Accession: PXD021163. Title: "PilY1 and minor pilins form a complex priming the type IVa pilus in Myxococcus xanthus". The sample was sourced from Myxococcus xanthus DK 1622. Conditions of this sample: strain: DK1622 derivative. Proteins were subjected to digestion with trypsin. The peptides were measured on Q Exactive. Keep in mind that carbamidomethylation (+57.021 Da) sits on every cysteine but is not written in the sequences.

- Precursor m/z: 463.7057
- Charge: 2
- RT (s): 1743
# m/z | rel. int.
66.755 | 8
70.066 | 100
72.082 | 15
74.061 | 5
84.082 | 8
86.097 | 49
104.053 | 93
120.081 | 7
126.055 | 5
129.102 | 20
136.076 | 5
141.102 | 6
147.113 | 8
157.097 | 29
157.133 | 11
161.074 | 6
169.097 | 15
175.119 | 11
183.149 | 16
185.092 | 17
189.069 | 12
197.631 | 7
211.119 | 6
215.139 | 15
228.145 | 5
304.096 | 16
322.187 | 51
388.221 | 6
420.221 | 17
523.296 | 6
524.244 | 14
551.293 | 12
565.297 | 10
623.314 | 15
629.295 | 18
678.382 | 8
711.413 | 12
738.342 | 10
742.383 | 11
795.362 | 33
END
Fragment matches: [(175.12, "y1"), (322.19, "y2"), (524.24, "y4"), (623.31, "y5"), (738.34, "y6"), (795.36, "y7"), (189.07, "b2"), (304.10, "b3"), (161.07, "a2"), (72.08, "V immonium"), (104.05, "M immonium"), (120.08, "F immonium")]
Putative IDs:
1) MGDVSDFR - 0.99
Formula: C38H59N11O14S
Error: +0.5 ppm
Matched intensity: 39%
Protein: L-glutamate gamma-semialdehyde dehydrogenase (pruA, Q1CZZ5)
Position in protein: 358-365
Precursor neutral mass: 925.397 Da